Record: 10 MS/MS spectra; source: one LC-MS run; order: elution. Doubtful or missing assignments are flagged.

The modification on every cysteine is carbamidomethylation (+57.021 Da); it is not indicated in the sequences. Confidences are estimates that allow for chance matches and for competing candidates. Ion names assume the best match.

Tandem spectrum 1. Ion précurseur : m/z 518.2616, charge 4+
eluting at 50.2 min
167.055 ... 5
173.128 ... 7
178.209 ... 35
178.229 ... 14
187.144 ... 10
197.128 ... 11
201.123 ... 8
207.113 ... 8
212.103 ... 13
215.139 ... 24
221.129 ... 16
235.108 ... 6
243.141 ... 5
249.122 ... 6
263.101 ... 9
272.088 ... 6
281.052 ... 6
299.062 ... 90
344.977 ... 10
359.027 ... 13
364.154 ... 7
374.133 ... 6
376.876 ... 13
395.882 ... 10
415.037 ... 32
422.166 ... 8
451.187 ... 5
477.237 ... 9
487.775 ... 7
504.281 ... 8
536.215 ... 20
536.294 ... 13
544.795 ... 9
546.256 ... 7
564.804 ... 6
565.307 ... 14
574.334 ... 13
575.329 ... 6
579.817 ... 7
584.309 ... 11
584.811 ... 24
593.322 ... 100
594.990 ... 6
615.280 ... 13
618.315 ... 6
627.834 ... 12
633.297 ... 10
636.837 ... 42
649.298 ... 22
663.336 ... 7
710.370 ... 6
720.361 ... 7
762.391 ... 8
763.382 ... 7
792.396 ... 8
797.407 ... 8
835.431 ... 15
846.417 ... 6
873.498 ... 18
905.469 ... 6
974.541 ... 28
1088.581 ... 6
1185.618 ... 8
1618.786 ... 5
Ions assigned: 574.33 is y(4); 873.50 is y(6) +GK(+114.04); 974.54 is y(7) +T; 487.78 is y(7)^2; 1088.58 is y(8) +N; 544.80 is y(8)^2; 1185.62 is y(9) +P; 593.32 is y(9)^2; 395.88 is y(9)^3; 636.84 is y(10)^2 +S; 710.37 is y(11)^2 +F; 797.41 is y(13)^2 +SS; 215.14 is b(2) +LT; 477.24 is b(4) +FD; 201.12 is y(2)-NH3; 584.31 is y(9)-H2O^2; 584.81 is y(9)-NH3^2; 627.83 is y(10)-H2O^2; 846.42 is y(14)-NH3^2; 197.13 is b(2)-H2O; 546.26 is b(5)-H2O; 633.30 is b(6)-H2O; 187.14 is a(2); 207.11 is internal-SF-CO; 212.10 is internal-PN; 221.13 is internal-TF-CO; 235.11 is internal-SF; 249.12 is internal-TF; 263.10 is internal-FD; 364.15 is internal-TFD
Assignment: LTFDSSFSPNTGK(+114.04)K(+114.04)NAK (35%)

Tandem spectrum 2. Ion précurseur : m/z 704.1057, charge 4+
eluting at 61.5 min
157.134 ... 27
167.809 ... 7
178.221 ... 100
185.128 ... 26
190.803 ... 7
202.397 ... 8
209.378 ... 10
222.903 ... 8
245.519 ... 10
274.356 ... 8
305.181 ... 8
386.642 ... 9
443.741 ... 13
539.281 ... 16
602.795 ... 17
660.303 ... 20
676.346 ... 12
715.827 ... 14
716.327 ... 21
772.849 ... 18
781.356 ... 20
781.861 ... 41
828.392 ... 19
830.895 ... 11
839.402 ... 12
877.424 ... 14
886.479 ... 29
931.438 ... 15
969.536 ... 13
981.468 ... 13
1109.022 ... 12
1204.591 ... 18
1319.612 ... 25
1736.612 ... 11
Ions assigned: nothing assigned
Assignment: no peptide assigned

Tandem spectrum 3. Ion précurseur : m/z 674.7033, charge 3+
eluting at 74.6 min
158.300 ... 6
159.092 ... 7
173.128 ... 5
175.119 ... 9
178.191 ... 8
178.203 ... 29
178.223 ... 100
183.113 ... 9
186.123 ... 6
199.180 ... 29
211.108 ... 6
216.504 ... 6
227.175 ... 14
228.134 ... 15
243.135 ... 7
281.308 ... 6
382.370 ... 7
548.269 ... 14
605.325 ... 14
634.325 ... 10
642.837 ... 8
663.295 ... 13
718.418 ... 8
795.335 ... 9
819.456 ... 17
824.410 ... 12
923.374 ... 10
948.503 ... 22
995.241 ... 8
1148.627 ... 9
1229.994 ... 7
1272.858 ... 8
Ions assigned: 605.33 is y(6); 718.42 is y(7) +L; 819.46 is y(8) +T; 948.50 is y(9) +E; 1148.63 is y(11) +SL; 227.18 is b(2) +LL; 199.18 is a(2)
Assignment: LLEFQK(+114.04)SLETLNTAATK with an M+1 precursor (90%)
Elemental formula: C89H149N23O30

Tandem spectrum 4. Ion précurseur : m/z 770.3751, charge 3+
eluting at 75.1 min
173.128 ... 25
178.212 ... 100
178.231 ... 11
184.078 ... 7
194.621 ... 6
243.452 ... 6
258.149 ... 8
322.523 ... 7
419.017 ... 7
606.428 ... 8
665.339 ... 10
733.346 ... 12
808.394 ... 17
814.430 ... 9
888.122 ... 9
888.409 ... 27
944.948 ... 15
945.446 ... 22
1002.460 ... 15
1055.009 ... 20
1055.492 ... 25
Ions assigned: 733.35 is y(6); 1002.46 is y(9) +GPN(+0.98); 808.39 is y(15)^2; 888.41 is y(16)^2 +C; 944.95 is y(17)^2 +L; 1055.01 is y(19)^2 +GY; 258.15 is b(3) +SLG; 945.45 is b(18)-H2O^2; 173.13 is a(2)
Assignment: SLGYLCGLVSEKGPN(+0.98)SEDLNR (80%); else SLGYLCGLVSEKGPNSEDLN(+0.98)R (5%)
Same sequence; the site is what is uncertain.

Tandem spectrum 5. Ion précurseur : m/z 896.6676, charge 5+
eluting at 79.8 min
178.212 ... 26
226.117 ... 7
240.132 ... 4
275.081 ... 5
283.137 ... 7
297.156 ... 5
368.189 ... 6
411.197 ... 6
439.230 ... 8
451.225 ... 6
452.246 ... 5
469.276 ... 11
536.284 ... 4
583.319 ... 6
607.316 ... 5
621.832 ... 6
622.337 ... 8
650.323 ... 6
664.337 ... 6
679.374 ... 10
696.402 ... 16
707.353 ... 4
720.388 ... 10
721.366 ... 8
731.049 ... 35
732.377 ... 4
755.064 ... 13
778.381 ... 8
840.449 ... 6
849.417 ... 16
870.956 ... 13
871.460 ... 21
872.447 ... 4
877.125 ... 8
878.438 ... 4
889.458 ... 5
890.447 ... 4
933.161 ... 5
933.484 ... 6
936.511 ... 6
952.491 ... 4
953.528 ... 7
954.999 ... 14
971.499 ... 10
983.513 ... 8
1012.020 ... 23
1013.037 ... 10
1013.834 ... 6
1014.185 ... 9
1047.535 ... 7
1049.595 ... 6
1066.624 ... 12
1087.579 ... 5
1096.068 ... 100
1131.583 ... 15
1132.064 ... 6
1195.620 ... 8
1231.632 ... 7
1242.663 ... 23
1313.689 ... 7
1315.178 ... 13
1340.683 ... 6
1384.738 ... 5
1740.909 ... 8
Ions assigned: 707.35 is y(5); 778.38 is y(6) +A; 439.23 is y(7)^2 +V; 1740.91 is b(13); 870.96 is b(13)^2; 871.46 is b(13)^2 M+1
Assignment: WLLYHELVLTTK(+114.04)EFMRQ(+0.98)VLEIESSWLLEVAPHYYK (40%); else WLLYHELVLTTK(+114.04)EFMRQVLEIESSWLLEVAPHYYK with an M+1 precursor (15%)
The extra dalton could be deamidation or an isotope peak.

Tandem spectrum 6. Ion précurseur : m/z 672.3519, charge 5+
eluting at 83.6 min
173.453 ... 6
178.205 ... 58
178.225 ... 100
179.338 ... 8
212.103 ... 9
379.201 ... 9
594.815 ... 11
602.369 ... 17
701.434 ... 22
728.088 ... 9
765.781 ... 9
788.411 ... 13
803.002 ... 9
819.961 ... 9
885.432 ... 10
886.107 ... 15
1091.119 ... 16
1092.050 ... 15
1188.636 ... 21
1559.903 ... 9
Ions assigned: 788.41 is y(7); 1188.64 is y(11); 594.82 is y(11)^2; 1092.05 is y(19)^2; 886.11 is y(24)^3; 602.37 is b(6); 701.43 is b(7) +V
Assignment: KGVLFGVPGAFTPGCSK(+114.04)THLPGFVEQAEALK with an M+1 precursor (60%)

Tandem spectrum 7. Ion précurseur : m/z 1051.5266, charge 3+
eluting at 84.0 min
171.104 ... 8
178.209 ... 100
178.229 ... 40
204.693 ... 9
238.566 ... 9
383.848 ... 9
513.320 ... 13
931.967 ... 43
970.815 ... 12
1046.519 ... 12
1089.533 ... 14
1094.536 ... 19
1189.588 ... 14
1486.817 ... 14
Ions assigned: 513.32 is y(4); 1094.54 is y(9); 931.97 is y(16)^2; 1089.53 is y(19)^2 +SLD; 1189.59 is y(21)^2 +TV
Assignment: AGNK(+114.04)AAFTVSLDPGPLEQFPHSMEPQLR with an M+1 precursor (60%)

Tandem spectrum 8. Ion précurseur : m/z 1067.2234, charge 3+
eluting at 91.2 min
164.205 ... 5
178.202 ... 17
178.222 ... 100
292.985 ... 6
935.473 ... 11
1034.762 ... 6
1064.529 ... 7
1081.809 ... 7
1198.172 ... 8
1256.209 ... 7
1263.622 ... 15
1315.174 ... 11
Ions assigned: 935.47 is y(8); 1064.53 is y(9) +E; 1263.62 is y(11) +AQ; 1315.17 is y(22)^2
Assignment: ILSQQPVETEEVNK(+114.04)LIAQEGPSFLQMR with an M+1 precursor (60%)

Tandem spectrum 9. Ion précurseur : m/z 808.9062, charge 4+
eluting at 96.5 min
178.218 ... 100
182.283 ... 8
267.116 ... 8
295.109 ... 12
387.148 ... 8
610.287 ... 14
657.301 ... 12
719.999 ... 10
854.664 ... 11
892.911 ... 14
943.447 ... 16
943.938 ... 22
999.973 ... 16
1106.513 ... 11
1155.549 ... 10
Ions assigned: 892.91 is y(15)^2; 943.45 is y(16)^2 +T; 999.97 is y(17)^2 +L; 295.11 is b(2) +MY; 267.12 is a(2)
Assignment: MYVPALIFGQLLTSSNYDDDEK(+114.04)KVTGGR with an M+1 precursor (30%); else MYVPALIFGQLLTSSNYDDDEKK(+114.04)VTGGR with an M+1 precursor (30%)
Same sequence; the site is what is uncertain.

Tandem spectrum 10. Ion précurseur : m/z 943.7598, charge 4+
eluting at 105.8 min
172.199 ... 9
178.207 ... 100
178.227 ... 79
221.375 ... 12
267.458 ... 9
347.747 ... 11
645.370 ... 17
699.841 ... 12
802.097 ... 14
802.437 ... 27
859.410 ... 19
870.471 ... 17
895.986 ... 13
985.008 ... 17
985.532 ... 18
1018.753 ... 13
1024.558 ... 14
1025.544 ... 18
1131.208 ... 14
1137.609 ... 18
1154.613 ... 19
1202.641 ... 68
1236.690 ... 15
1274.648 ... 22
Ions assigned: 645.37 is y(6); 1274.65 is y(12); 985.01 is y(17)^2; 1202.64 is y(22)^2; 802.10 is y(22)^3; 870.47 is b(9); 1024.56 is b(11) +PG; 1236.69 is b(13) +LV; 802.44 is y(22)^3 M+1
Assignment: LVGGADLMLPGLVMPPAGLPQVQK(+114.04)GDLCAISLVGNR with an M+1 precursor (60%)

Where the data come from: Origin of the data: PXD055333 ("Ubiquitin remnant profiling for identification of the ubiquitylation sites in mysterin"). The sample was obtained from Homo sapiens. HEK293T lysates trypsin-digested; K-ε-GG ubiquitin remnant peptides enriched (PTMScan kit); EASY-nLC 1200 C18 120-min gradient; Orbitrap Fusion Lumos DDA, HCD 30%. Sample conditions: strain: HEK293T; material: cells; genotype: mysterin RING finger mutant (H4014N) overexpression; extract: K-ε-GG ubiquitin remnant peptide enrichment. For digestion, trypsin was used. Which instrument and fragmentation? Orbitrap Fusion Lumos and HCD.